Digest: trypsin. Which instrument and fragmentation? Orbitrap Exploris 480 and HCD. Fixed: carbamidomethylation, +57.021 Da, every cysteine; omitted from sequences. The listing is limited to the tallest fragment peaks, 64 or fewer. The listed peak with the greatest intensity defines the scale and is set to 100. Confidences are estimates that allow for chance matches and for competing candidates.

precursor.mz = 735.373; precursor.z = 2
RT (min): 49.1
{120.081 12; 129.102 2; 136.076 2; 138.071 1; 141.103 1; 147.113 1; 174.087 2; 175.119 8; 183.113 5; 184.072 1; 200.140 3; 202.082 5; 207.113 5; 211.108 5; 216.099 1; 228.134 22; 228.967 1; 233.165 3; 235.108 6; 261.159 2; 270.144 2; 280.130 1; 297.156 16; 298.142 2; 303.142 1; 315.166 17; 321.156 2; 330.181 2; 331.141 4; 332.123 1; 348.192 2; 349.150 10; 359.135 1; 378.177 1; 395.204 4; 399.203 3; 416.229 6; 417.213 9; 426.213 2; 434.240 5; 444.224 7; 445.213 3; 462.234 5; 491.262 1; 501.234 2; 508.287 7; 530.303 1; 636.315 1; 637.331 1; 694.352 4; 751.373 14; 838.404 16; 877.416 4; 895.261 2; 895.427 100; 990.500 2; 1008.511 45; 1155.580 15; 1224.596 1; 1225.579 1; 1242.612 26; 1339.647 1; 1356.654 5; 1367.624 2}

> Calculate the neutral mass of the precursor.
By the relation M = (m/z − 1.00728) × 2, M is 1468.731 Da.

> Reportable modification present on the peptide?
No, none to report.

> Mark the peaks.
175.119 (y1+ +R), 395.204 (y3+ +GY), 508.287 (y4+ +L), 637.331 (y5+ +E), 694.352 (y6+ +G), 751.373 (y7+ +G), 838.404 (y8+ +S), 895.427 (y9+ +G), 1008.511 (y10+ +I), 1155.580 (y11+ +F), 1242.612 (y12+ +S), 1356.654 (y13+ +N), 228.134 (b2+ +IN), 315.166 (b3+ +S), 462.234 (b4+ +F), 321.156 (y2-NH3+), 378.177 (y3-NH3+), 491.262 (y4-NH3+), 877.416 (y9-H2O+), 990.500 (y10-H2O+), 1224.596 (y12-H2O+), 1225.579 (y12-NH3+), 211.108 (b2-NH3+), 297.156 (b3-H2O+), 298.142 (b3-NH3+), 444.224 (b4-H2O+), 445.213 (b4-NH3+), 200.140 (a2+), 434.240 (a4+), 174.087 (internal NS-CO), 184.072 (internal NS-H2O), 202.082 (internal NS), 207.113 (internal SF-CO), 233.165 (internal FI-CO), 235.108 (internal SF), 261.159 (internal FI), 330.181 (internal SFI-H2O), 331.141 (internal NSF-H2O), 348.192 (internal SFI), 349.150 (internal NSF), 120.081 (F immonium), 136.076 (Y immonium)

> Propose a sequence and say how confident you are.
INSFIGSGGELGYR
Est. probability: 99%
Runners-up: n/a

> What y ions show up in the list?
y1, y3, y4, y5, y6, y7, y8, y9, y10, y11, y12 and y13.